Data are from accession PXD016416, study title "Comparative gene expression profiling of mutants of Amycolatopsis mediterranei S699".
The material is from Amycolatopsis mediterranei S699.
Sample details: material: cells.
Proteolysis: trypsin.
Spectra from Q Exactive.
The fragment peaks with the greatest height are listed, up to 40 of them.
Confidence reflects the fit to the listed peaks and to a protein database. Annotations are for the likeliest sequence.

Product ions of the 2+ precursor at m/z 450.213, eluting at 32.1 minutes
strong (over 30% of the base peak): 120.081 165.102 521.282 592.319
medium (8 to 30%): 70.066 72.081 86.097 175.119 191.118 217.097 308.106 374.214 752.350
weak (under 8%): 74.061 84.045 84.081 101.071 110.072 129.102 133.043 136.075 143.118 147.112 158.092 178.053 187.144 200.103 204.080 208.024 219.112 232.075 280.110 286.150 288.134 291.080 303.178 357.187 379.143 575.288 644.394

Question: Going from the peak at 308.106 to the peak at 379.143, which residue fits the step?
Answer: Measured gap 71.037 versus residue mass 71.037: a match to alanine (A).

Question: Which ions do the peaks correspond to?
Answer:
ion	m/z
y1	175.12
y2	303.18
y3	374.21
y4	521.28
y5	592.32
y6	752.35
b2	308.11
b3	379.14
y1-NH3	158.09
y2-NH3	286.15
y3-NH3	357.19
y5-NH3	575.29
a2	280.11
int. AF-CO	191.12
int. AQ	200.10
int. C(cam)A-CO	204.08
int. AF	219.11
int. C(cam)A	232.08
immonium Q-NH3	84.05
immonium Q	101.07
immonium F	120.08
immonium C(cam)	133.04

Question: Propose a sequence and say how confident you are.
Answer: FC(cam)AFAQR
Chance of being right: 99%

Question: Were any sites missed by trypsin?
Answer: The peptide contains none.